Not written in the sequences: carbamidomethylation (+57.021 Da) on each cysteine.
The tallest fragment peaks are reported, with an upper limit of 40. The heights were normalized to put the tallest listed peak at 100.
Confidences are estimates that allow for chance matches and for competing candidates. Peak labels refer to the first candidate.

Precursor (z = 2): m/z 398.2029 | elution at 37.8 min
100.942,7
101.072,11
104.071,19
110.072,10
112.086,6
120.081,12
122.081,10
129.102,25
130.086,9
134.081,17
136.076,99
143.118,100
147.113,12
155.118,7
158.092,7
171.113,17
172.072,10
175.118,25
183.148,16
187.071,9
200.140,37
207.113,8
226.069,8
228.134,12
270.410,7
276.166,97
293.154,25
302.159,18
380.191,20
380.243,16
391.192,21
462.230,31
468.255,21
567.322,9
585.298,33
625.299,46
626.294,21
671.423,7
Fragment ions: y1 +R (175.118); y2 +T (276.166); y3 +D (391.192); y4 +A (462.230); y5 +Y (625.299); b2 +GL (171.113); y1-NH3 (158.092); a2 (143.118); internal AD (187.071); imm R-NH3 (112.086); imm Y (136.076)
Candidate: GLYADTR, 0.98
Chemical formula: C34H54N10O12
Theoretical neutral mass: 794.3923 Da
Intensity explained: 53%
Bond coverage: 5 of 6
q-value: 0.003
Protein's organism: Homo sapiens
Measured neutral mass: 794.391 Da

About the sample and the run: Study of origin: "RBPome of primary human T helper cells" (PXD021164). Origin (species): Homo sapiens. Experimental condition: material: induced regulatory CD4+ T cells; treatment: UV crosslinking; extract: oligo-dT RNA interactome capture eluate, RNase treated. Protease for the digest: trypsin. Instrument: Q Exactive HF, HCD.